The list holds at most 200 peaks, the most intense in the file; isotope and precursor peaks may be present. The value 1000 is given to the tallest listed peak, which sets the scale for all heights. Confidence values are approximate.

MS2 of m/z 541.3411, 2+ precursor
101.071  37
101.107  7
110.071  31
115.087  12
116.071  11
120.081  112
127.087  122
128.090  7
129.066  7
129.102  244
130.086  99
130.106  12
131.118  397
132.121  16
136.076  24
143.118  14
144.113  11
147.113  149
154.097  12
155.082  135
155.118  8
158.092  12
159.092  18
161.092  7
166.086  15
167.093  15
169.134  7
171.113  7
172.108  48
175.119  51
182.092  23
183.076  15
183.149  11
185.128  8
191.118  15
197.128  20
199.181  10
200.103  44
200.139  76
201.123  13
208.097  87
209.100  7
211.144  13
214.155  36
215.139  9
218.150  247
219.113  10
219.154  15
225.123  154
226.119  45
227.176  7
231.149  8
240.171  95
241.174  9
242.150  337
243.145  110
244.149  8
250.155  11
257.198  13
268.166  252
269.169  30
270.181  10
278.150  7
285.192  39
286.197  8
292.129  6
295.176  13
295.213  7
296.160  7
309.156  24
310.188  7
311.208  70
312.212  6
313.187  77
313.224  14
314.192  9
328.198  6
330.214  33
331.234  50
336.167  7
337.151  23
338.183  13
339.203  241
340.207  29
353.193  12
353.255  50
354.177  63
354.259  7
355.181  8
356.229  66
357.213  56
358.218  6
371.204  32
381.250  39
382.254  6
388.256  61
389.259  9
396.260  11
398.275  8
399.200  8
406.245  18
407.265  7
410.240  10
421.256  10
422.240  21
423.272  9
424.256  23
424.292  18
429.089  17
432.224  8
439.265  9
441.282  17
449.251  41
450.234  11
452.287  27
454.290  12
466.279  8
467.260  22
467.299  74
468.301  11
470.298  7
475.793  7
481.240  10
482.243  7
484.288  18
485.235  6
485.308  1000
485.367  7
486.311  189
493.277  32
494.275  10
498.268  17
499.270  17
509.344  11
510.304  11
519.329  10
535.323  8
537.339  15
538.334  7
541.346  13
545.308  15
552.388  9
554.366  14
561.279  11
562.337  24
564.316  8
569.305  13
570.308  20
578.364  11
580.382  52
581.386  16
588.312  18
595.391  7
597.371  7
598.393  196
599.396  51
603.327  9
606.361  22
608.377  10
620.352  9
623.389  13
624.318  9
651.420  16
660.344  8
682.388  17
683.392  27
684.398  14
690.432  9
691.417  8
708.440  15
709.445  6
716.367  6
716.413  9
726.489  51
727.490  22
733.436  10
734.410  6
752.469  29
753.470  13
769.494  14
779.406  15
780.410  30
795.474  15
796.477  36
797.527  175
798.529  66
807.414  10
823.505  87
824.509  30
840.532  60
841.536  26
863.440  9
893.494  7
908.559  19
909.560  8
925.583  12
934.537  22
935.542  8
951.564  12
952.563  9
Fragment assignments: 147.113 is y1 +K | 218.150 is y2 +A | 331.234 is y3 +I | 388.256 is y4 +G | 485.308 is y5 +P | 598.393 is y6 +L | 769.494 is y7 +K(carb) | 840.532 is y8 +A | 242.150 is b2 +IQ | 313.187 is b3 +A | 484.288 is b4 +K(carb) | 597.371 is b5 +L | 129.102 is y1-H2O | 130.086 is y1-NH3 | 200.139 is y2-H2O | 201.123 is y2-NH3 | 313.224 is y3-H2O | 752.469 is y7-NH3 | 823.505 is y8-NH3 | 951.564 is y9-NH3 | 225.123 is b2-NH3 | 295.176 is b3-H2O | 296.160 is b3-NH3 | 466.279 is b4-H2O | 467.260 is b4-NH3 | 339.203 is b6-NH3²⁺ | 733.436 is b7-H2O | 424.256 is b8-NH3²⁺ | 214.155 is a2 | 285.192 is a3 | 127.087 is int. PG-CO | 143.118 is int. GI-CO | 155.082 is int. PG | 171.113 is int. GI | 172.108 is int. QA-CO | 183.149 is int. LP-CO | 185.128 is int. IA | 200.103 is int. QA | 211.144 is int. LP | 243.145 is int. AK(carb) | 268.166 is int. LPG | 356.229 is int. AK(carb)L | 371.204 is int. QAK(carb) | 381.250 is int. LPGI | 439.265 is int. K(carb)LPG | 101.071 is Imm-Q | 101.107 is Imm-K | 128.090 is int. PG-CO isotope | 130.106 is y1-H2O isotope | 219.154 is y2 isotope | 244.149 is int. AK(carb) isotope | 269.169 is int. LPG isotope | 286.197 is a3 isotope | 314.192 is b3 isotope | 382.254 is int. LPGI isotope | 389.259 is y4 isotope | 486.311 is y5 isotope | 599.396 is y6 isotope | 753.470 is y7-NH3 isotope | 824.509 is y8-NH3 isotope | 841.536 is y8 isotope | 952.563 is y9-NH3 isotope
What it could be:
1. IQAK(carb)LPGIAK - 95%
PTMs: carbamylation on K4
Calculated monoisotopic mass: 1080.6655 Da
Share of listed intensity explained: 61%
Bonds covered: 8 of 9
Taxon: Homo sapiens
Measured neutral mass: 1080.668 Da
Order taken from the database: I1-Q2

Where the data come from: The sample was prepared from Homo sapiens. Sample conditions: clinical group: histologically normal; time: adult; material: monocytes; extract: SDS-PAGE gel protein fractionation; method: gel fractionation, LTQ Orbitrap Velos; fraction: 12. The proteins were cleaved with trypsin. Tandem mass spectra were obtained by HCD.